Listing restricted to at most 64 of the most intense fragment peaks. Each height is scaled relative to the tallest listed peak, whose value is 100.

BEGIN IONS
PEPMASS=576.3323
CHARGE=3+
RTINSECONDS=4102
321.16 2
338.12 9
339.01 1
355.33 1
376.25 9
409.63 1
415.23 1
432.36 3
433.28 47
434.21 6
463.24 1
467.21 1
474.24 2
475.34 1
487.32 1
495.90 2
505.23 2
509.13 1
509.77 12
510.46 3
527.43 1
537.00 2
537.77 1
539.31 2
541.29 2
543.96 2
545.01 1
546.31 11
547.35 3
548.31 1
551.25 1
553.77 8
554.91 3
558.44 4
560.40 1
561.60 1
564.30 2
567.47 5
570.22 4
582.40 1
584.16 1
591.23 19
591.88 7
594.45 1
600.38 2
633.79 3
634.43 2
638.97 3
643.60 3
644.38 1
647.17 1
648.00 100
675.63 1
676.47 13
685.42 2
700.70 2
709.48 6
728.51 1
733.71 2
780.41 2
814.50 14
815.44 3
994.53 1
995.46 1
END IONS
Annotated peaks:
| m/z | ion |
|---|---|
| 376.25 | y_1 |
| 433.28 | y_2 |
| 434.21 | y_2 13C |
| 474.24 | b_6^2 |
| 509.77 | b_7^2 |
| 546.31 | y_3 |
| 591.23 | b_8^2 |
| 638.97 | b_9-H2O^2 |
| 648.00 | b_9^2 |
| 676.47 | b_10^2 |
| 709.48 | y_4 |
Likeliest peptide: M[Oxidation]K[TMT6plex]EIAEAYLGK[TMT6plex] (high)
Modifications: oxidation on M1, a TMT 6/10/11-plex tag on K2 and a TMT 6/10/11-plex tag on K11 | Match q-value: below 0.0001 | Organism: Homo sapiens | Order not shown by the fragments: M1-E6

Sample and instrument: The sample is from Homo sapiens. Conditions of this sample: strain: SH-SY5Y; material: cell lysate; extract: streptavidin enrichment of probe-labelled proteins. Digestion enzyme: trypsin. Fragmentation by CID; spectra measured on Orbitrap Fusion Lumos. Fragment tolerance: 0.5 m/z.